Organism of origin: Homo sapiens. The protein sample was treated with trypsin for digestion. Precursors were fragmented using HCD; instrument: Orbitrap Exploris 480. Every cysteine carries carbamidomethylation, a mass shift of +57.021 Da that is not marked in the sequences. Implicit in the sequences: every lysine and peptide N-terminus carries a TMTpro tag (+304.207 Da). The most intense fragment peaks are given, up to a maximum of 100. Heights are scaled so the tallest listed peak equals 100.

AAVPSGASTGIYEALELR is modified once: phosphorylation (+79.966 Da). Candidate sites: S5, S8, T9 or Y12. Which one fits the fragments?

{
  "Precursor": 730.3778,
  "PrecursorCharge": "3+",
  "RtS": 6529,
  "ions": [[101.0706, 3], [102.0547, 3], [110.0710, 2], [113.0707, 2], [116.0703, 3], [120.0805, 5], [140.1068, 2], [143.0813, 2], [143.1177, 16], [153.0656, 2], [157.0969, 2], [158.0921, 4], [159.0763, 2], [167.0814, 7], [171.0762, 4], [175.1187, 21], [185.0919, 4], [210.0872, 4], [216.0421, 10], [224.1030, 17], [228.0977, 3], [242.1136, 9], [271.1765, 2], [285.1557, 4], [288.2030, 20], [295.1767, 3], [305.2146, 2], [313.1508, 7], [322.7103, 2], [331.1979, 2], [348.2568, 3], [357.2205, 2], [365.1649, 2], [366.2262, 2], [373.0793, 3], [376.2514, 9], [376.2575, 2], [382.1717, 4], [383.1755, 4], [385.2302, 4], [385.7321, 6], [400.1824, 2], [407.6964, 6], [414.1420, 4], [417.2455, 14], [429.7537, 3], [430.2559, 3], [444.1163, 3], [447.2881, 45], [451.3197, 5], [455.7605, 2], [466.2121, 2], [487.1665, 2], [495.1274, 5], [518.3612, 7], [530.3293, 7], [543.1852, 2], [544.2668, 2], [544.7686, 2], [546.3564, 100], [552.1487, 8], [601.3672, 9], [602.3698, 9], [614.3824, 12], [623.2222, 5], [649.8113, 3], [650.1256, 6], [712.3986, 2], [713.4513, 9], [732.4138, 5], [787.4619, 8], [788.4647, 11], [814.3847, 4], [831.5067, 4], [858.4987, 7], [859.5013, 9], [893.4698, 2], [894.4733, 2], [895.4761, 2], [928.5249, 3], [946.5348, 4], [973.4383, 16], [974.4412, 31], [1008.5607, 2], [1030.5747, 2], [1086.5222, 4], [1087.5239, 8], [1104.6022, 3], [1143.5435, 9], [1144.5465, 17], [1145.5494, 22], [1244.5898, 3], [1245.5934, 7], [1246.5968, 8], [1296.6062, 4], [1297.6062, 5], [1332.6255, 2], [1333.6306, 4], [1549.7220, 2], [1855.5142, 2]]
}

The ions y7+ at 973.4383, y8+ at 1086.5222 and y9+ at 1143.5435 fit Y12 and not T9. The modification must be on Y12, not on S8, to fit y7+ at 973.4383, y8+ at 1086.5222 and y9+ at 1143.5435. Ion(s) b6+ at 787.4619, y7+ at 973.4383 and y9+ at 1143.5435: match for Y12, no match for S5. AAVPSGASTGIY(ph)EALELR, with Y12 as the site.

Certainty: very high, 99%
Peaks accounted for:
immonium E	102.0547
int(PS-CO)	157.0969
y1-NH3+	158.0921
int(AS)	159.0763
int(PS-H2O)	167.0814
y1+	175.1187
int(PS)	185.0919
immonium Y(ph)	216.0421
int(PSG-H2O)	224.1030
int(PSG)	242.1136
y2-NH3+	271.1765
y2+	288.2030
cleaved tag	305.2146
int(PSGA)	313.1508
a1+	348.2568
int(Y(ph)E)	373.0793
b1+	376.2514
int(PSGAS)	400.1824
int(GIY(ph))	414.1420
y3+	417.2455
int(Y(ph)EA)	444.1163
b2+	447.2881
a3+	518.3612
y4+	530.3293
int(GIY(ph)E)	543.1852
b3+	546.3564
y5+	601.3672
y6-H2O+	712.3986
b6+	787.4619
b7+	858.4987
y7+	973.4383
y8+	1086.5222
y9+	1143.5435
y10+	1244.5898